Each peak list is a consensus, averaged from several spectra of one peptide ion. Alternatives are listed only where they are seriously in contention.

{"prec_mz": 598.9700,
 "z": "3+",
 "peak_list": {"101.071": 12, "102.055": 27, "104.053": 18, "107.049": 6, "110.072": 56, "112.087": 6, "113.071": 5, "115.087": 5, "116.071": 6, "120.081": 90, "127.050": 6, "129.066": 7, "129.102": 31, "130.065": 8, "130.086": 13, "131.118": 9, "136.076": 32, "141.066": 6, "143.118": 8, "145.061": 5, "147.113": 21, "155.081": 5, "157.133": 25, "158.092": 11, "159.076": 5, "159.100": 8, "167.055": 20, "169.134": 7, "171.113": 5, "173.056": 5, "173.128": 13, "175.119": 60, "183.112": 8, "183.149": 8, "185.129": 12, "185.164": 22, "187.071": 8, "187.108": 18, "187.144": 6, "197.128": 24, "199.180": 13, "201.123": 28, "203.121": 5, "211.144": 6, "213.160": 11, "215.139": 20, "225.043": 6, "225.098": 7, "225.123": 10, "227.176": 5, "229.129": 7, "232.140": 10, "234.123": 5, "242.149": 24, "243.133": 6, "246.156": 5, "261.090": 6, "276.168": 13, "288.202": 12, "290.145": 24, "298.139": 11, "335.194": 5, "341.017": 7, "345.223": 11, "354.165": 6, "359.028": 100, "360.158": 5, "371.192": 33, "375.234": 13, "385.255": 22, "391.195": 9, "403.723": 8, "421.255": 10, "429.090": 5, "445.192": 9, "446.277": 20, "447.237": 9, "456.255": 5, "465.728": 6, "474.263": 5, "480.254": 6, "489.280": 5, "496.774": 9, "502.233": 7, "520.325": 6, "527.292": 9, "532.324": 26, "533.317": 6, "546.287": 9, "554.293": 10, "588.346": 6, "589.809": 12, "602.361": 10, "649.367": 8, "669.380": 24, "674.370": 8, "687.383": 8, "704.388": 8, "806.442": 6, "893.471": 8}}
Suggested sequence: LQEM(+15.99)VADVSHHFPLR
Confidence: 99%
Chemical formula: C79H123N23O23S
Share of listed intensity explained: 37%
Explained peaks:
120.081	immonium F
175.119	y1
110.072	immonium H
371.192	b3
102.055	immonium E
532.324	y4
669.380	y5
242.149	b2
385.255	y3
104.053	immonium M
589.809	y10 2+
288.202	y2
101.071	immonium Q
158.092	y1-NH3
554.293	y9 2+
225.123	b2-NH3
447.237	y7 2+
496.774	y8 2+
403.723	y6 2+
893.471	y7
112.087	immonium R-NH3
354.165	b3-NH3
806.442	y6
335.194	y5 2+

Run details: Derived from Escherichia coli. Peptide fragmentation: HCD.